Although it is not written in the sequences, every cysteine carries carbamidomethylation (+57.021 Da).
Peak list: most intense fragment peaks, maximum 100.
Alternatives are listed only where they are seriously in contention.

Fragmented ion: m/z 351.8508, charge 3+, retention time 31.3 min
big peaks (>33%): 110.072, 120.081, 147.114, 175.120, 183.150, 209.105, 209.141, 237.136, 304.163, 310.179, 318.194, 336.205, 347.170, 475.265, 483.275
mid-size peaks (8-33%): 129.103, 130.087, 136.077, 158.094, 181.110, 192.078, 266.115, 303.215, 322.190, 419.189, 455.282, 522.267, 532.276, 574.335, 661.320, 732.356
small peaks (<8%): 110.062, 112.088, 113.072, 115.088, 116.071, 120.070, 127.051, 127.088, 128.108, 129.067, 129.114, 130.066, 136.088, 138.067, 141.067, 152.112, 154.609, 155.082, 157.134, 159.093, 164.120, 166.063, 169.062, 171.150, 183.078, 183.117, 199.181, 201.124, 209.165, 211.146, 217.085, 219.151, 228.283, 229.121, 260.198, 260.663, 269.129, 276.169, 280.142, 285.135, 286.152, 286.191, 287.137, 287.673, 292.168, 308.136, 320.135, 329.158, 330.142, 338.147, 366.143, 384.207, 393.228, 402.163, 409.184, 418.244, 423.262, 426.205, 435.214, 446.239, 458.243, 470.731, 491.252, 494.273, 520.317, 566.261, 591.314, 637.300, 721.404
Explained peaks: 175.120 y1 +R, 304.163 y2 +E, 419.189 y3 +D, 532.276 y4 +L, 661.320 y5 +E, 732.356 y6 +A, 435.214 y7++ +H, 470.731 y8++ +A, 322.190 b3 +LAH, 393.228 b4 +A, 522.267 b5 +E, 158.094 y1-NH3, 286.152 y2-H2O, 287.137 y2-NH3, 402.163 y3-NH3, 426.205 y7-H2O++, 157.134 a2, 494.273 a5, 280.142 int AHA, 320.135 int HAE-H2O, 338.147 int HAE, 409.184 int AHAE, 110.072 imm(H), 112.088 imm(R-NH3), 129.114 imm(R)
Top hit: LAHAELDER
Probability correct: 99%
PTMs: none; Mass error: +5.2 ppm; Matched intensity: 26%; Bond coverage: 8 of 8

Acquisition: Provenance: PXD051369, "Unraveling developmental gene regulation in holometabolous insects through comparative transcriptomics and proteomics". Origin (species): Bombyx mori. Experimental condition: material: whole animal; time: egg, freshly laid (white); stage: egg. The enzyme used for digestion was trypsin. The fragmentation method was HCD, and the measurements were made on Orbitrap Exploris 480.